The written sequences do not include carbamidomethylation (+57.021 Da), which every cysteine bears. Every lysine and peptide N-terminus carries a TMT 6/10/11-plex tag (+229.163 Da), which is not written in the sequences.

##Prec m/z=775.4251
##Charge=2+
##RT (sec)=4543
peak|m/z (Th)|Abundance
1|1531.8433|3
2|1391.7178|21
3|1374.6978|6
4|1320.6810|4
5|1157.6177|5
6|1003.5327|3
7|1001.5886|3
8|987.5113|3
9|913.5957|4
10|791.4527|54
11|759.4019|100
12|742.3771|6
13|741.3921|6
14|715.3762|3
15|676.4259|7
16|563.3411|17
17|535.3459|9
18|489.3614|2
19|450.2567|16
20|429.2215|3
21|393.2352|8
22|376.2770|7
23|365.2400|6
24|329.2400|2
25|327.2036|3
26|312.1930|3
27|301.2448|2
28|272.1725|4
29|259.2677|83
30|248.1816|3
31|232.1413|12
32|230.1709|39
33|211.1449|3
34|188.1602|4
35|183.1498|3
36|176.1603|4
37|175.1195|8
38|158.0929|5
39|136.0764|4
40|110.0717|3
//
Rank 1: YGIIDPLTSEGR
Confidence: 99%
Theoretical neutral mass: 1548.8351 Da; Bond coverage: 8 of 11; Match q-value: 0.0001; Protein's organism: Bacillus subtilis; Residues whose order the peaks leave open: P6-L7, T8-E10
What each peak is: immonium Y = 136.08, y1-NH3+ = 158.09, y1+ = 175.12, int. PL-CO = 183.15, int. PL = 211.14, whole tag = 230.17, y2+ = 232.14, int. PLT = 312.19, a1+ = 365.24, b1+ = 393.24, b2+ = 450.26, a3+ = 535.35, b3+ = 563.34, b4+ = 676.43, y7-H2O+ = 741.39, y7-NH3+ = 742.38, y7+ = 759.40, b5+ = 791.45, y9+ = 987.51, b7+ = 1001.59, y11+ = 1157.62

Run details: The sample was prepared from Bacillus subtilis PY79. Sample details: strain: PY79; material: mature spores; extract: high pH reversed-phase peptide fraction; fraction: 3. The proteins had been digested by trypsin. Tandem mass spectra were obtained on Orbitrap Fusion.